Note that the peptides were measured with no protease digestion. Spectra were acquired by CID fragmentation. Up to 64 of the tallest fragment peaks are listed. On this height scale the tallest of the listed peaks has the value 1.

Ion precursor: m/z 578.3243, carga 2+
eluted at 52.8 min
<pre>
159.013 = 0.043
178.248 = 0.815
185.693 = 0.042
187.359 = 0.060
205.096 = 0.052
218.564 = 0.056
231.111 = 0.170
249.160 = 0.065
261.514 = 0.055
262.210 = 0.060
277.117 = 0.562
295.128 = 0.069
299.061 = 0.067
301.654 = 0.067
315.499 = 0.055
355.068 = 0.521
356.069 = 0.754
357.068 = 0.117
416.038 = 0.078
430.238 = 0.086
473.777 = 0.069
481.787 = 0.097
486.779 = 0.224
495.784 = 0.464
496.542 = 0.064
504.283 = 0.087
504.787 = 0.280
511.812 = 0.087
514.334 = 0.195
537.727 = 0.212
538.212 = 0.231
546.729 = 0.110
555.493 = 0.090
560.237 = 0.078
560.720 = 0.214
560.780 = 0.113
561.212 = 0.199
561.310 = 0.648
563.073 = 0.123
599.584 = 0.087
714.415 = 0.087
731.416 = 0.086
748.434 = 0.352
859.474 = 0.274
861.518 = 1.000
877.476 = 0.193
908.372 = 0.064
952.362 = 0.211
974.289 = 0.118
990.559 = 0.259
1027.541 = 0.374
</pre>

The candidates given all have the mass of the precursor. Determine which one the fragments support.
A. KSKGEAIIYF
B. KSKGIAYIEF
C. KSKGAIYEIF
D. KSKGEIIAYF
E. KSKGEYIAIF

B, which is KSKGIAYIEF.

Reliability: 99%
Identified fragments: 295.128 is y2; 1027.541 is y9; 514.334 is b5; 748.434 is b7; 861.518 is b8; 990.559 is b9; 495.784 is b9^2; 277.117 is y2-H2O; 249.160 is b5-NH3^2; 486.779 is b9-H2O^2